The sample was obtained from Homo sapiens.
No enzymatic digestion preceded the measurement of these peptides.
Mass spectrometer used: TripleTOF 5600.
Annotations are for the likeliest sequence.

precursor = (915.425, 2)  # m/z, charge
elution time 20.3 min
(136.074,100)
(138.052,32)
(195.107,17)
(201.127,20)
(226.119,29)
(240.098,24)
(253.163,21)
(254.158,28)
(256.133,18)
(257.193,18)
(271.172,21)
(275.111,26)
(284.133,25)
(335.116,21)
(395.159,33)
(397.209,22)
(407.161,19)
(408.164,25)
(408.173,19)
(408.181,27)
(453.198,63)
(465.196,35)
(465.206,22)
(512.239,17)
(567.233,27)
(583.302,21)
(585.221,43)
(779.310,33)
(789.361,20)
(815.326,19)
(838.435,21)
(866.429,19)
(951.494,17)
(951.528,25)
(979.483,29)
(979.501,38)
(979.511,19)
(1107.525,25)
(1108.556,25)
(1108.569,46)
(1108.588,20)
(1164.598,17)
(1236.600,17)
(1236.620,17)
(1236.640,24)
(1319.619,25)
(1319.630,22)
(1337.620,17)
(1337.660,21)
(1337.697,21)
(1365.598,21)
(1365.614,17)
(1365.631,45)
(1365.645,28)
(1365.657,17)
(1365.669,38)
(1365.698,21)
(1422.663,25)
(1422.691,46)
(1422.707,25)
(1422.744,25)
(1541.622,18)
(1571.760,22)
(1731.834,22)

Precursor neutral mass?
A neutral mass of 1828.835 Da follows from (m/z − 1.00728) × 2.

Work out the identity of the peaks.
408.173 y(3) +PEY
465.196 y(4) +G
1571.760 y(13)
512.239 b(4)
866.429 b(7) +APW
979.501 b(8) +I
1108.556 b(9) +E
1236.600 b(10) +Q
1365.645 b(11) +E
1422.663 b(12) +G
136.074 imm Y

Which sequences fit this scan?
EEPRAPWIEQEGPEY - high

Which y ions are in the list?
y3, y4 and y13.

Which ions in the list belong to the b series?
b4, b7, b8, b9, b10, b11 and b12.